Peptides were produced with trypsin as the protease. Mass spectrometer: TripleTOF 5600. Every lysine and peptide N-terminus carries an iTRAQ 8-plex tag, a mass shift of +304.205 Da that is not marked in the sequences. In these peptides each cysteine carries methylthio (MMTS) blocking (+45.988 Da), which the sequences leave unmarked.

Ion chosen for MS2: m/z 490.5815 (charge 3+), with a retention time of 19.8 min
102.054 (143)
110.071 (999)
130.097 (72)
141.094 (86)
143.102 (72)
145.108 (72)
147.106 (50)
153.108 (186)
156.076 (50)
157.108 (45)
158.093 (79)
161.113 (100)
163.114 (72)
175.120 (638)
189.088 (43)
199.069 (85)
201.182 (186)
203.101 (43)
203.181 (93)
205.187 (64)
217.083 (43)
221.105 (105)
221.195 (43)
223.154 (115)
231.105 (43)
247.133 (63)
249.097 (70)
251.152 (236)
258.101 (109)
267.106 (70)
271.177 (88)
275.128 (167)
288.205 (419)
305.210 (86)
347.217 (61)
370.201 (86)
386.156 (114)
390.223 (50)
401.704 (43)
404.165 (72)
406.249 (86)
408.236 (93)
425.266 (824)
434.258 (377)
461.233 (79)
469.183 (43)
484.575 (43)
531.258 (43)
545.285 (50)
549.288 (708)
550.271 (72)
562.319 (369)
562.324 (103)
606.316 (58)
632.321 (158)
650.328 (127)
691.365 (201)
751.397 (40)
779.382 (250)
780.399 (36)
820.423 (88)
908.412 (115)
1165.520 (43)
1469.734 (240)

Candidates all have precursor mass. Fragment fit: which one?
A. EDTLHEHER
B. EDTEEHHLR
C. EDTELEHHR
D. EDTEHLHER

Result: B, EDTEEHHLR. b and y ions that find a matching peak: 5 for A, 11 for B, 7 for C and 7 for D.

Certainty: 99%
Matched peaks: 110.071 immonium H, 425.266 y3, 549.288 b2, 175.120 y1, 288.205 y2, 434.258 b1, 562.319 y4, 779.382 b4, 1469.734 p, 251.152 int. HL, 691.365 y5, 275.128 int. HH, 632.321 b3-H2O, 102.054 immonium E, 650.328 b3, 223.154 int. HL-CO, 908.412 b5, 408.236 y3-NH3, 820.423 y6, 271.177 y2-NH3, 461.233 y7²⁺, 158.093 y1-NH3, 247.133 int. HH-CO, 545.285 y4-NH3, 157.108 y1-H2O, 484.575 p-H2O³⁺, 189.088 int. DT-CO, 217.083 int. DT, 401.704 y6-H2O²⁺